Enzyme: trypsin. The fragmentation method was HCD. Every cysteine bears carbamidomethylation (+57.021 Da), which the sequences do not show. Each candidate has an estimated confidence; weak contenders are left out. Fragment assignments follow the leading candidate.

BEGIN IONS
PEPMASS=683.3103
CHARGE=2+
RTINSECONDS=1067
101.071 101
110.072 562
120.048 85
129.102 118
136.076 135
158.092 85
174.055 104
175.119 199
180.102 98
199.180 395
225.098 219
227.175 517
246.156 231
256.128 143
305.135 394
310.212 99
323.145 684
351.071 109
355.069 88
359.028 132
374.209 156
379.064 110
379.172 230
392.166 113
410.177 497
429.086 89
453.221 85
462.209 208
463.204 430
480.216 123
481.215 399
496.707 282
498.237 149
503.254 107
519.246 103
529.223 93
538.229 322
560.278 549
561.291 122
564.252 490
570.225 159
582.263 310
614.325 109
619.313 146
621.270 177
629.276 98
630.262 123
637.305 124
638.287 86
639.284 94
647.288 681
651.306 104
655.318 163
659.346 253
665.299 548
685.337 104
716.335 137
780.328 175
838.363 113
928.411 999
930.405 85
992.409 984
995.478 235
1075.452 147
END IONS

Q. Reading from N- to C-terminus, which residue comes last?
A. Arginine [R].

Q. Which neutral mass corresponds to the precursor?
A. Subtract 1.00728 from the m/z and multiply the result by 2: 1364.606 Da.

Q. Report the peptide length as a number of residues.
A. Residue count: 11.

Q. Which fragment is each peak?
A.
- y1, 175.119
- y4, 519.246
- y6, 780.328
- y8, 992.409
- y8^2+, 496.707
- y9^2+, 570.225
- b2, 227.175
- b3, 374.209
- y1-NH3, 158.092
- y6-CH4SO, 716.335
- y8-CH4SO, 928.411
- y9-CH4SO, 1075.452
- y9-CH4SO^2+, 538.229
- b3-CH4SO, 310.212
- a2, 199.180
- parent-CH4SO^2+, 651.306
- immonium Q, 101.071

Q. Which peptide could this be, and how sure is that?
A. LLM(+15.99)PDNM(+15.99)SQER
Reliability: secure, 99%
Could also be: n/a

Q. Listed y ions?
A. y1, y4, y6, y8 and y9.

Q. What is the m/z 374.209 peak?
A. The peak at m/z 374.209 belongs to b3, i.e. the first 3 residues (LLM), charge 1+.